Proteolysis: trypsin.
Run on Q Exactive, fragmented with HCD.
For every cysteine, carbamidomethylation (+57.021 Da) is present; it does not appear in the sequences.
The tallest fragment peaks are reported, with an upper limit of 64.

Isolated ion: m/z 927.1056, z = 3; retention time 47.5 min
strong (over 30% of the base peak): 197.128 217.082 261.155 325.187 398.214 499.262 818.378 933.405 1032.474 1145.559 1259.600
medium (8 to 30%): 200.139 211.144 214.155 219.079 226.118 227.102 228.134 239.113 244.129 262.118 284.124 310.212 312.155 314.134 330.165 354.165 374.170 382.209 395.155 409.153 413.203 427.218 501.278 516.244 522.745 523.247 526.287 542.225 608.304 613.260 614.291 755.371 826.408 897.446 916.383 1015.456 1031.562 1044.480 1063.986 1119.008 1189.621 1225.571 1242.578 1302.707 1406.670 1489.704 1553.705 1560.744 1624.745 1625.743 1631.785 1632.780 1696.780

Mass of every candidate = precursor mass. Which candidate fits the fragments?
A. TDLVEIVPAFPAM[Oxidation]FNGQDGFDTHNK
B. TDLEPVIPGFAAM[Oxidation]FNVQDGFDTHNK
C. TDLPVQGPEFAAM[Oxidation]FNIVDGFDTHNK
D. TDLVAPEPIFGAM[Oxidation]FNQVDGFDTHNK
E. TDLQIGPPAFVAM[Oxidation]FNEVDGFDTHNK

Candidate C. For the b and y ions, the match counts are 9 for A, 9 for B, 17 for C, 10 for D and 10 for E.

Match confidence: 0.99
Labelled peaks: [(1032.47, "y9"), (933.41, "y8"), (217.08, "b2"), (818.38, "y7"), (325.19, "PVQ internal"), (499.26, "y4"), (197.13, "PV internal"), (398.21, "y3"), (261.16, "y2"), (1145.56, "y10"), (1259.60, "y11"), (330.17, "b3"), (1406.67, "y12"), (227.10, "PE internal"), (614.29, "y5"), (427.22, "b4"), (211.14, "LP internal"), (374.17, "PEF internal"), (262.12, "FN internal"), (284.12, "GPE internal"), (310.21, "LPV internal"), (228.13, "VQ internal"), (608.30, "PVQGPE internal"), (382.21, "PVQG internal"), (1625.74, "y14 isotope"), (526.29, "b5"), (1560.74, "y14-CH4SO"), (200.14, "VQ-CO internal"), (1624.75, "y14"), (1119.01, "y20-NH3++"), (1015.46, "y9-NH3"), (239.11, "TH internal"), (1632.78, "y15-CH4SO isotope"), (219.08, "AM[Oxidation] internal"), (1242.58, "y11-NH3"), (1225.57, "y22++"), (1489.70, "y13-CH4SO"), (244.13, "y2-NH3"), (1553.71, "y13"), (409.15, "M[Oxidation]FN internal"), (312.16, "b3-H2O"), (916.38, "y8-NH3"), (516.24, "PEFAA internal"), (1631.79, "y15-CH4SO")]